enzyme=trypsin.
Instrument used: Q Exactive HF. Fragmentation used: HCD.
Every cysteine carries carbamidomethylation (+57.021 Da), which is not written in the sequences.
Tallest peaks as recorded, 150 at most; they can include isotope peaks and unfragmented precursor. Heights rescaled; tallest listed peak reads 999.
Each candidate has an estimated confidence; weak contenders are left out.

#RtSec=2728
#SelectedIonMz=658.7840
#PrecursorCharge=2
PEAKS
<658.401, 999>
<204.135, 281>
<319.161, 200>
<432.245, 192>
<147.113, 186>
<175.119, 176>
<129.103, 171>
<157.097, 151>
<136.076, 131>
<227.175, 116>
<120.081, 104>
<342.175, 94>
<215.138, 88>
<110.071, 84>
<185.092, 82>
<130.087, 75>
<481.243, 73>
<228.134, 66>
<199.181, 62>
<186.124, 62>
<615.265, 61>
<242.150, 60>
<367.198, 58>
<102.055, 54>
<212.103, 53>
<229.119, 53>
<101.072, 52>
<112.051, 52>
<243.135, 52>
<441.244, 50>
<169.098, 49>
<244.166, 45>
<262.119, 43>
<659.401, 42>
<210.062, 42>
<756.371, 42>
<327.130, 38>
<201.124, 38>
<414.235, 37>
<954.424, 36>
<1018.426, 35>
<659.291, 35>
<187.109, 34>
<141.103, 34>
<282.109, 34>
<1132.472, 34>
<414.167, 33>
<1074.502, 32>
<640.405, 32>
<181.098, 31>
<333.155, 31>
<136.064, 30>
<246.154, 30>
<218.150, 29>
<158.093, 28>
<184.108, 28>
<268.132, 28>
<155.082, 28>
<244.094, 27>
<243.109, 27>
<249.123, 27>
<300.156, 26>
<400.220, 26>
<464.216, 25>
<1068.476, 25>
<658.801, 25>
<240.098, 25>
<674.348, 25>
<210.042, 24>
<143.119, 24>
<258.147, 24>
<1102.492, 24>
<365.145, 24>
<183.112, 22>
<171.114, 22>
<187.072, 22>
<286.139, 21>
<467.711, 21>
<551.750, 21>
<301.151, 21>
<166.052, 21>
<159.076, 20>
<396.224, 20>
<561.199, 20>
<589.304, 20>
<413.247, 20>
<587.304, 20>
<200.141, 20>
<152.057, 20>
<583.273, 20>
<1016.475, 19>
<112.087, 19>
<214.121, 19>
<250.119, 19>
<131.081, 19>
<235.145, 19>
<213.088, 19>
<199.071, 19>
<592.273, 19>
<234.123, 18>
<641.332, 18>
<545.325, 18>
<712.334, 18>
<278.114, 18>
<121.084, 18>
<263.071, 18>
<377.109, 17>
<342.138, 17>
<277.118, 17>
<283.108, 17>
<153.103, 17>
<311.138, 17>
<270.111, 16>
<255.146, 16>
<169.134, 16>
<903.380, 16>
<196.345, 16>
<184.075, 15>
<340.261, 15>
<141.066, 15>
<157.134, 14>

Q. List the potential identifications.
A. SPNDM[+15.9949]FQNYGK (0.99)

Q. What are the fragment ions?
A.
101.07  imm(Q)
120.08  imm(F)
121.08  imm(F) 13C
129.10  y1-H2O
130.09  y1-NH3
136.08  imm(Y)
147.11  y1
157.10  a2
185.09  b2
186.12  y2-H2O
187.11  y2-NH3
204.14  y2
282.11  b3-NH3
327.13  int PND
367.20  y3
414.17  b4
464.22  y4-NH3
481.24  y4
561.20  b5
592.27  y5-NH3
615.27  y10++
756.37  y6
1018.43  y8
1068.48  y9-CH4SO
1132.47  y9